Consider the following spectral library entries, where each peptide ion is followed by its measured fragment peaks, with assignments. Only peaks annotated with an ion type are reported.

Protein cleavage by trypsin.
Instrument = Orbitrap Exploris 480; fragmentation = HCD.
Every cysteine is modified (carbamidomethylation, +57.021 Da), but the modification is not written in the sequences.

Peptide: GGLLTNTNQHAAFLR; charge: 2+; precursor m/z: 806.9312
	175.119 47 y1
	200.140 9 a3
	215.138 8 int(LT)
	216.097 11 int(TN)
	228.134 100 b3
	288.202 21 y2
	311.169 8 int(LTN-H2O)
	313.223 17 a4
	329.185 12 int(LTN)
	341.217 14 b4
	424.258 10 b5-H2O
	435.272 22 y3
	442.267 14 b5
	506.309 28 y4
	577.346 38 y5
	577.789 7 y10-NH3^2
	586.302 20 y10^2
	627.818 14 y11-H2O^2
	628.317 21 y11-NH3^2
	636.826 40 y11^2
	684.858 18 y12-NH3^2
	693.369 31 y12^2
	714.405 43 y6
	797.927 29 p-H2O^2
	798.421 83 p-NH3^2
	842.465 25 y7
	881.442 10 b9-H2O
	956.506 41 y8
	1036.504 8 b10
	1057.554 46 y9
	1107.549 10 b11
	1154.575 13 y10-NH3
	1171.595 70 y10
	1178.578 8 b12
	1254.631 12 y11-H2O
	1255.621 27 y11-NH3
	1272.644 83 y11
	1325.656 8 b13
	1368.700 8 y12-NH3
	1385.723 13 y12
	1438.730 10 b14
Match probability: 99%

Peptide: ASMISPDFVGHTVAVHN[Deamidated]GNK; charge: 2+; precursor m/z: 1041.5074
	104.053 39 immonium M
	272.106 68 b3-H2O
	290.116 36 b3
	318.177 39 y3
	375.206 20 a4
	403.201 23 b4
	433.203 28 y4
	490.233 26 b5
	570.261 59 y5
	669.331 20 y6
	740.366 33 y7
	788.388 15 y15-NH3^2
	796.893 81 y15^2
	839.435 16 y8
	840.411 69 y16^2
	896.950 19 y17^2
	897.452 23 y17^2 iso1
	940.479 28 y9
	1033.002 100 p-NH3^2
	1077.544 18 y10
	1134.564 68 y11
	1233.631 21 y12
	1380.706 18 y13
	1413.686 14 b14
	1512.748 23 b15
	1592.784 74 y15
Match probability: 98%

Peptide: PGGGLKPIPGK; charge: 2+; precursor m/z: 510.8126
	129.102 41 y1-H2O
	130.087 14 y1-NH3
	147.113 21 y1
	155.080 15 b2
	204.134 16 y2
	269.124 11 b4
	301.187 100 y3
	354.216 14 a5
	382.210 20 b5
	433.779 7 y9^2
	462.288 12 y10^2
	720.439 57 b8
	866.555 12 y9
	923.570 28 y10
Match probability: 99%